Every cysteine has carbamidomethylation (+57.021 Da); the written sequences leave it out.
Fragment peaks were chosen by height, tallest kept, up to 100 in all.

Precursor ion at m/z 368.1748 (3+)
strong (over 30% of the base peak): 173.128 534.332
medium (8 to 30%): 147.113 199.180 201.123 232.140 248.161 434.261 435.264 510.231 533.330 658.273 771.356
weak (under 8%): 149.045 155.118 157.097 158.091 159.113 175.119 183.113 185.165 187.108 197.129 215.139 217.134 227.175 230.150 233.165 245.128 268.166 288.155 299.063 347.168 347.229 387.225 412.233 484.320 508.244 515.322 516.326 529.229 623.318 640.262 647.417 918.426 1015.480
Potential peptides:
- SPFLECHGR (confidence 0.90)
Modifications: only the fixed ones | Molecular formula: C47H71N15O14S | Theoretical neutral mass: 1101.5026 Da | From protein: Collagen alpha-3(IV) chain (COL4A3, Q01955) | Measured neutral mass: 1101.503 Da | Order not shown by the fragments: C6-H7
Peak annotations: 232.140 y2; 658.273 y5; 771.356 y6; 529.229 y4; 175.119 y1; 157.097 a2; 918.426 y7; 640.262 y5-H2O; 1015.480 y8; 158.091 y1-NH3; 508.244 y8++

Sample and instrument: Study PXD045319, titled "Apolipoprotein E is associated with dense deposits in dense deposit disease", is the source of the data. The sample under study is from Homo sapiens. Conditions of this sample: material: laser-microdissected glomeruli (FFPE kidney biopsy); clinical group: dense deposit disease. Cleaved with trypsin.